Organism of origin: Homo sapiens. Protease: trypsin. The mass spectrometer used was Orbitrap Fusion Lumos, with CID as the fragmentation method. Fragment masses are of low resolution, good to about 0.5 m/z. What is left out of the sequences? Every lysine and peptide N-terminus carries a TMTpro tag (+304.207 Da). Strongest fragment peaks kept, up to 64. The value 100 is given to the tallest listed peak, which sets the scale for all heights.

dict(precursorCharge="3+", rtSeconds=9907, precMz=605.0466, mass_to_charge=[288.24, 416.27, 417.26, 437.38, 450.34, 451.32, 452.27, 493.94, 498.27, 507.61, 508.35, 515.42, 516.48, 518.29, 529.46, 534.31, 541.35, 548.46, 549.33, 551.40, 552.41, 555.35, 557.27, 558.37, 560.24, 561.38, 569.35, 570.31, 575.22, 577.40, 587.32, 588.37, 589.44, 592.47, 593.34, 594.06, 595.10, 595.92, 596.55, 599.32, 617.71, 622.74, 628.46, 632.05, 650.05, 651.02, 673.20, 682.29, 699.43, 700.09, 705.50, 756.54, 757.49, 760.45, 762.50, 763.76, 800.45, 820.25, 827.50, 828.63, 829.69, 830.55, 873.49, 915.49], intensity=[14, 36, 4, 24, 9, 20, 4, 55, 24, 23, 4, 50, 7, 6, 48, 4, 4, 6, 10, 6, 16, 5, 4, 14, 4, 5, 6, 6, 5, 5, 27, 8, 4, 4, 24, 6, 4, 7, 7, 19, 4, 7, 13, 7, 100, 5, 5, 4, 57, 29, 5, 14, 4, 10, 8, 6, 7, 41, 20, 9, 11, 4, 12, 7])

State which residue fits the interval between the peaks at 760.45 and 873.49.
The separation is 113.04, consistent with leucine or isoleucine (L/I) at residue mass 113.08.

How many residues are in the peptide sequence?
It contains 13 residues.

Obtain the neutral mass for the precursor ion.
1812.118 Da, found by subtracting 1.00728 from the m/z and multiplying the difference by 3.

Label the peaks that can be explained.
* 288.24 = y2+ +LR
* 416.27 = y3+ +Q
* 515.42 = y4+ +V
* 628.46 = y5+ +L
* 756.54 = y6+ +Q
* 827.50 = y7+ +A
* 760.45 = b4+
* 873.49 = b5+ +L
* 437.38 = b5++
* 493.94 = b6++ +L
* 529.46 = b7++ +A
* 593.34 = b8++ +Q
* 650.05 = b9++ +L
* 699.43 = b10++ +V
* 820.25 = b12++ +QL
* 498.27 = y4-NH3+
* 599.32 = prec-H2O+++
* 417.26 = y3+ isotope
* 516.48 = y4+ isotope
* 757.49 = y6+ isotope
* 828.63 = y7+ isotope

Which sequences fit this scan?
{"QVLDLLAQLVQLR": "99%"}